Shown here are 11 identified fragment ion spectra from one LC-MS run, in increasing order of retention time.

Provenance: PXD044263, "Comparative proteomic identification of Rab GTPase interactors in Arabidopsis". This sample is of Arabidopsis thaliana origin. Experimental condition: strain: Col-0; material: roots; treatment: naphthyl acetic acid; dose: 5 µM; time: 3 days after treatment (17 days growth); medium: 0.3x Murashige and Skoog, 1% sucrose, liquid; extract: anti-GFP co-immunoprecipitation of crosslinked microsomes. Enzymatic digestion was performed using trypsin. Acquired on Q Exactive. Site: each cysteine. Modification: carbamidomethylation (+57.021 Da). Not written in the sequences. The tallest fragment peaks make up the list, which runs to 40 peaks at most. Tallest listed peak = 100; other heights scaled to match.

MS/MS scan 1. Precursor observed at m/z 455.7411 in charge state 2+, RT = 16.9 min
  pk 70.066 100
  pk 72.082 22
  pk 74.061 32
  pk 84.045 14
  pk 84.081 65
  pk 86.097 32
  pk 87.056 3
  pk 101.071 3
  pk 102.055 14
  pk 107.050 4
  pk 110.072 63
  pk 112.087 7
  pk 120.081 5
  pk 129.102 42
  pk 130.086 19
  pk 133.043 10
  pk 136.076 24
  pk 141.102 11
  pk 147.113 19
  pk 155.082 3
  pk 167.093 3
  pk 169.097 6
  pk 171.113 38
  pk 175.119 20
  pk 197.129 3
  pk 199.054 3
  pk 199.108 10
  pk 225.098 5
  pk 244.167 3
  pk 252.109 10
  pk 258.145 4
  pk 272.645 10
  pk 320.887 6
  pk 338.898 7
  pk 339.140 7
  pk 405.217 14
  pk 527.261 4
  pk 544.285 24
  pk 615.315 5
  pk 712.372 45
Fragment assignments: 70.07 imm P | 712.37 y7 | 171.11 a2 | 74.06 a1 | 544.29 y5 | 175.12 y1 | 84.05 imm Q-NH3 | 405.22 y8²⁺ | 141.10 internal PA-CO | 199.11 b2 | 272.65 y5²⁺ | 112.09 imm R-NH3 | 169.10 internal PA | 615.32 y6 | 527.26 y5-NH3 | 101.07 imm Q | 155.08 internal PG
Matches:
1. TPPAPGQSR (99%)

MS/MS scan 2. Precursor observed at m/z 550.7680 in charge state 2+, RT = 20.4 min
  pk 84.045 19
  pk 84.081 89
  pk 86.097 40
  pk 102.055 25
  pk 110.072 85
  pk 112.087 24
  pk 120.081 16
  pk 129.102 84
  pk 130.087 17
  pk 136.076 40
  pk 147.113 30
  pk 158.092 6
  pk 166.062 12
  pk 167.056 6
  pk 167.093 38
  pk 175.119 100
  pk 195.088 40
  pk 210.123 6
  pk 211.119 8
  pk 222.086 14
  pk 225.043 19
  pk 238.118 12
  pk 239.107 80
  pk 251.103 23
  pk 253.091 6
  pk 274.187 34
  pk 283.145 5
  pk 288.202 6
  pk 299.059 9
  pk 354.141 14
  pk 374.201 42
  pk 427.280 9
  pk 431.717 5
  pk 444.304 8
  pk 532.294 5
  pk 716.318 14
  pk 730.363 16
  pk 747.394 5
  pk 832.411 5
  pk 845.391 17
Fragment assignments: 175.12 y1 | 110.07 imm H | 374.20 y6²⁺ | 86.10 imm L/I | 112.09 imm R-NH3 | 845.39 y7-NH3 | 730.36 y6-NH3 | 354.14 b3 | 427.28 y3-NH3 | 211.12 a2 | 444.30 y3 | 158.09 y1-NH3 | 431.72 y7²⁺ | 747.39 y6
Matches:
1. THDGMDLRR (95%)

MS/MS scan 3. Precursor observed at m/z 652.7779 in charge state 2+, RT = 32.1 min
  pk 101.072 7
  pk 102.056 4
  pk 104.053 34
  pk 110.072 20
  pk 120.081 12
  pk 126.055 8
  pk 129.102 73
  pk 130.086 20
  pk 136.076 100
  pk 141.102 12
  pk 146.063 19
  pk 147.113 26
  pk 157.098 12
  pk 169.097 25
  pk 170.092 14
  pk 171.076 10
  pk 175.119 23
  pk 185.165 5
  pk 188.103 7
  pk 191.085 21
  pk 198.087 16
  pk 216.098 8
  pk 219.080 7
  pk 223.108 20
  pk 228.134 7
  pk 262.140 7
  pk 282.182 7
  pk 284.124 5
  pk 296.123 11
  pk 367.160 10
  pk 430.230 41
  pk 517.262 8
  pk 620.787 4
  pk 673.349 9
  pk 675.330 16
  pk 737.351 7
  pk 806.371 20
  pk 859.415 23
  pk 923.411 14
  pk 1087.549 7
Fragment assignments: 136.08 imm Y | 129.10 y1-H2O | 104.05 imm M | 147.11 y1 | 859.42 y8-CH4SO | 191.09 a2 | 130.09 y1-NH3 | 923.41 y8 | 673.35 y6-CH4SO | 101.07 imm Q | 219.08 b2 | 737.35 y6 | 262.14 y2 | 102.06 imm E
Matches:
1. MSYGESQM(+15.99)LDK (99%)

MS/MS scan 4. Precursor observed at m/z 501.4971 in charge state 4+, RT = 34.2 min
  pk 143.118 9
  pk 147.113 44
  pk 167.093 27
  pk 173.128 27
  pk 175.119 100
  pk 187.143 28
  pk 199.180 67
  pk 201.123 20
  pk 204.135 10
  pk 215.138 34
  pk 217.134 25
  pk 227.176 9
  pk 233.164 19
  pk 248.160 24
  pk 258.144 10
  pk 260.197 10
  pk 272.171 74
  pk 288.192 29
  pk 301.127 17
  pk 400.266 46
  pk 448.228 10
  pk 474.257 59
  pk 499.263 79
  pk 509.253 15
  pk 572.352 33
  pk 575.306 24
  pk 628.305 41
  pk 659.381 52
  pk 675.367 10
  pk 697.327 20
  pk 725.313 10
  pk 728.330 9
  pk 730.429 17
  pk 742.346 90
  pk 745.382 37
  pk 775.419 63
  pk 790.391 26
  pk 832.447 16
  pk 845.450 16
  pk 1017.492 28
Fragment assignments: 175.12 y1 | 742.35 b7 | 499.26 b5 | 659.38 y6 | 400.27 y3 | 628.31 b6 | 572.35 y5 | 1017.49 y10 | 730.43 y7 | 845.45 y8 | 509.25 y10²⁺ | 725.31 b7-NH3
Matches:
1. LRGGDENPFGDDASATPKR (99%)

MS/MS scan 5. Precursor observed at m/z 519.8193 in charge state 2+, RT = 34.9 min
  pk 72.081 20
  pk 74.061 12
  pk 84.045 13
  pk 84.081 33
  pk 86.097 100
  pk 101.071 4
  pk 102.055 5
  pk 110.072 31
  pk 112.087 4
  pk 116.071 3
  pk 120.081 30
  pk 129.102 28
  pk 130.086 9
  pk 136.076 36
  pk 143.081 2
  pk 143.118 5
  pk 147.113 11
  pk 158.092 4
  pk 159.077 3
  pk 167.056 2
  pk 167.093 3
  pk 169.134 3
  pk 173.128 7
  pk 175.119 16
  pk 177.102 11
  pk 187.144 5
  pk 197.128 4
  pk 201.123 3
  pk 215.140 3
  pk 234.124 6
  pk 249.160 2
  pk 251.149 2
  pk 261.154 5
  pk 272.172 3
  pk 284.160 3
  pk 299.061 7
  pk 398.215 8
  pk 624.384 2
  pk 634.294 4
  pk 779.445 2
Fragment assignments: 86.10 imm L/I | 84.08 imm K-NH3 | 110.07 imm H | 129.10 y1-H2O | 74.06 imm T | 147.11 y1 | 130.09 y1-NH3 | 398.22 y4 | 173.13 a2 | 261.15 y3 | 201.12 b2 | 284.16 b3-H2O | 624.38 y6
Matches:
1. ISTLLLHGGK (99%)

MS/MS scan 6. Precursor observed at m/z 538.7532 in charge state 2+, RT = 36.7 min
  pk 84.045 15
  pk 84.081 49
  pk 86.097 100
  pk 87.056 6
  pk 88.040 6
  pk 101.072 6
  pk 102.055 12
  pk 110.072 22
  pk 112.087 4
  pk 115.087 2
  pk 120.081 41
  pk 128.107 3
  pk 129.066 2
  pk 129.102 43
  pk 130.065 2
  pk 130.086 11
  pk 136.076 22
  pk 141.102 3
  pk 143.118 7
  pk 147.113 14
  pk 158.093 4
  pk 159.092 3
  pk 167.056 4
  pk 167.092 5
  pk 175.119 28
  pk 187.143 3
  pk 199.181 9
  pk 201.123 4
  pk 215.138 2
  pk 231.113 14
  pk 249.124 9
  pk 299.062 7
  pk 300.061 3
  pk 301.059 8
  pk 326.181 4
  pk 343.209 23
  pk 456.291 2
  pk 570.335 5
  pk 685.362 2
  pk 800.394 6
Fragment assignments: 86.10 imm L/I | 120.08 imm F | 175.12 y1 | 343.21 y3 | 84.05 imm E-H2O | 102.06 a1 | 249.12 a2 | 87.06 imm N | 88.04 imm D | 800.39 y7 | 570.34 y5 | 112.09 imm R-NH3 | 326.18 y3-NH3 | 158.09 y1-NH3 | 456.29 y4 | 685.36 y6
Matches:
1. EFDDNIPAR (99%)

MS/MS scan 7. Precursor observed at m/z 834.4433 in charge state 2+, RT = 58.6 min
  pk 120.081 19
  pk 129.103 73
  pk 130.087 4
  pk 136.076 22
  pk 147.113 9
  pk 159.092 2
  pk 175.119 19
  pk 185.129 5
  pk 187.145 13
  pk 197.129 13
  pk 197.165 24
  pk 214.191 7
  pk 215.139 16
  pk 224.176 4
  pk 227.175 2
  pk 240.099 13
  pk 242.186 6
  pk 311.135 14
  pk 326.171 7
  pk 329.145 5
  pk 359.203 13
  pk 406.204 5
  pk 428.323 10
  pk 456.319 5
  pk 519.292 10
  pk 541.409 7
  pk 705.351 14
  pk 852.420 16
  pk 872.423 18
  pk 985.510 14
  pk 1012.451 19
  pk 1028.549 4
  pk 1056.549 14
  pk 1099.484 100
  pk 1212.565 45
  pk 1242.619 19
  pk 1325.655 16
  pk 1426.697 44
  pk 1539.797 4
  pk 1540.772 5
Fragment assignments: 1099.48 y10 | 1212.57 y11 | 1426.70 y13 | 175.12 y1 | 1012.45 y9 | 120.08 imm F | 215.14 internal IT | 852.42 y8 | 1325.66 y12 | 705.35 y7 | 197.13 internal IT-H2O | 187.15 internal IT-CO | 519.29 y5 | 428.32 a4 | 214.19 a2 | 242.19 b2 | 406.20 y4 | 456.32 b4 | 1539.80 y14 | 224.18 b2-H2O | 227.18 internal LI
Matches:
1. KITLISCFGEISGSR (99%)

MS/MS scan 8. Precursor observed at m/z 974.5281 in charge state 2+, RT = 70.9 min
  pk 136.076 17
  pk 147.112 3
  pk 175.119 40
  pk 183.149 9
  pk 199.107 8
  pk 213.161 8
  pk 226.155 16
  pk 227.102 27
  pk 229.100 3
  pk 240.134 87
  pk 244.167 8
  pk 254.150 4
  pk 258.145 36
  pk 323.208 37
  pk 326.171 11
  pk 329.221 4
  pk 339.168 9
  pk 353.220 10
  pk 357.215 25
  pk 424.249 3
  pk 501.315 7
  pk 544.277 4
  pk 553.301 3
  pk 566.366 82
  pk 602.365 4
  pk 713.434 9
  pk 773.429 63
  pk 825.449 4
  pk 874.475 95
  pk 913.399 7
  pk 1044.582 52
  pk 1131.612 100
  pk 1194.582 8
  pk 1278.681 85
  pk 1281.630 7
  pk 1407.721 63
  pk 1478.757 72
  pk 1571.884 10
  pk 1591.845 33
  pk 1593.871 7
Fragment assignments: 1131.61 y12 | 874.48 y9 | 240.13 b3-H2O | 1278.68 y13 | 1478.76 y15 | 1407.72 y14 | 773.43 y8 | 1044.58 y11 | 175.12 y1 | 258.15 b3 | 1591.85 y16 | 357.22 b4 | 213.16 internal VL | 501.32 y5 | 329.22 a4 | 602.37 y6
Matches:
1. GTVVLAEFSAVTGNTGAVVR (99%)

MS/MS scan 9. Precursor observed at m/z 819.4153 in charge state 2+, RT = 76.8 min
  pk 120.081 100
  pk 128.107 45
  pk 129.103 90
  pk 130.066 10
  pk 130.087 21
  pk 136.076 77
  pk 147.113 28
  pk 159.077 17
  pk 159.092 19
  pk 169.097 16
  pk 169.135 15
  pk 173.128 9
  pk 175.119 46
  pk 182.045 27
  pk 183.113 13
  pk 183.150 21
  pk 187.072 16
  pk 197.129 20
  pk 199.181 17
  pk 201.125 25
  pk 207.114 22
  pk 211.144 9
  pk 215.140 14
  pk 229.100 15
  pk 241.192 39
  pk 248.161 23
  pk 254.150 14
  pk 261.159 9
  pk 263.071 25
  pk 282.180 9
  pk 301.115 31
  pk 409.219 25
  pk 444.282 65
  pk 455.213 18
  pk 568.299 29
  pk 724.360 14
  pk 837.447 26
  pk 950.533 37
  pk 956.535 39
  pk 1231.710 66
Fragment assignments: 136.08 imm Y | 1231.71 y11 | 175.12 y1 | 950.53 y8 | 837.45 y7 | 409.22 y3 | 263.07 b2 | 724.36 y6 | 282.18 internal PAI
Matches:
1. DM(+15.99)GSPAIILLSDAYR (99%)

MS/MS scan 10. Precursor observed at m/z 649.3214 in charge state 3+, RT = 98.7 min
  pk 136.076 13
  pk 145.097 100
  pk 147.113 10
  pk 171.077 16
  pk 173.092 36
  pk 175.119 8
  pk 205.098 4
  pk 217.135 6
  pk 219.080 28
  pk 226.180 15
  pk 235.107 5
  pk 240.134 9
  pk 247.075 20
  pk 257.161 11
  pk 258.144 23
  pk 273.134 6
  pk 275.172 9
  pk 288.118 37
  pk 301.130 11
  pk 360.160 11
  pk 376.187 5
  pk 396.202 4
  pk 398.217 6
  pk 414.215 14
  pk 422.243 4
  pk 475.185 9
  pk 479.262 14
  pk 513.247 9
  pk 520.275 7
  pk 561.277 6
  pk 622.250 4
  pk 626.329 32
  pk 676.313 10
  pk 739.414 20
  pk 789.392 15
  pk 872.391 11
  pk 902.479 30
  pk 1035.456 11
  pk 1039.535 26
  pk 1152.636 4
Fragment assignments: 145.10 a2 | 288.12 b3 | 173.09 b2 | 626.33 y5 | 902.48 y7 | 219.08 internal DM-CO | 1039.54 y8 | 258.14 y2-NH3 | 247.08 internal DM | 739.41 y6 | 479.26 y4 | 414.22 internal LHY | 136.08 imm Y | 360.16 internal DML | 301.13 internal HY | 257.16 y2-H2O | 147.11 y1 | 513.25 internal DFLH | 475.19 internal DMLD | 275.17 y2 | 240.13 y4²⁺ | 520.28 y8²⁺ | 273.13 internal HY-CO | 398.22 internal FLH | 376.19 internal LDF | 205.10 internal FG | 1152.64 y9 | 422.24 y3
Matches:
1. TADMLDFLHYIFGFQK (99%)

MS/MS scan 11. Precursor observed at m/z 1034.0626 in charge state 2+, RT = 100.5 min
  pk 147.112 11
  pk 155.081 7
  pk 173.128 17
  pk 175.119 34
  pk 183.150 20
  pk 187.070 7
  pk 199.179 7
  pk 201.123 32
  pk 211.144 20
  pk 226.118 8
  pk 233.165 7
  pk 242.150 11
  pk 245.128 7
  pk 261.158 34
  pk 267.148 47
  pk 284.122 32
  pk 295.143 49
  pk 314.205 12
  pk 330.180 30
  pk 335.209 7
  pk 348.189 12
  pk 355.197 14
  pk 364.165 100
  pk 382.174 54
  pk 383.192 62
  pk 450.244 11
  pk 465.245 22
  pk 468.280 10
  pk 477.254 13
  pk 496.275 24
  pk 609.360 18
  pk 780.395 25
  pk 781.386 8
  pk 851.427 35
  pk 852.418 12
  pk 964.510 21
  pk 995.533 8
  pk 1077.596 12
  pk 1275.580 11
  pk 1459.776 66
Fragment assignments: 364.17 b3-H2O | 1459.78 y14 | 383.19 internal PGEV | 382.17 b3 | 295.14 b2 | 267.15 a2 | 851.43 y8 | 261.16 y2 | 284.12 internal PGE | 201.12 internal SL | 330.18 internal FSL-H2O | 780.40 y7 | 496.28 internal PGEVI | 465.25 y4 | 964.51 y9 | 183.15 internal LP-CO | 211.14 internal LP | 609.36 internal PGEVIL | 173.13 internal SL-CO | 477.25 b4-H2O | 314.21 internal SLL | 348.19 internal FSL | 1077.60 y10 | 147.11 y1 | 155.08 internal PG | 187.07 internal GE
Matches:
1. FFSLLPGEVILASLDGFNK (99%)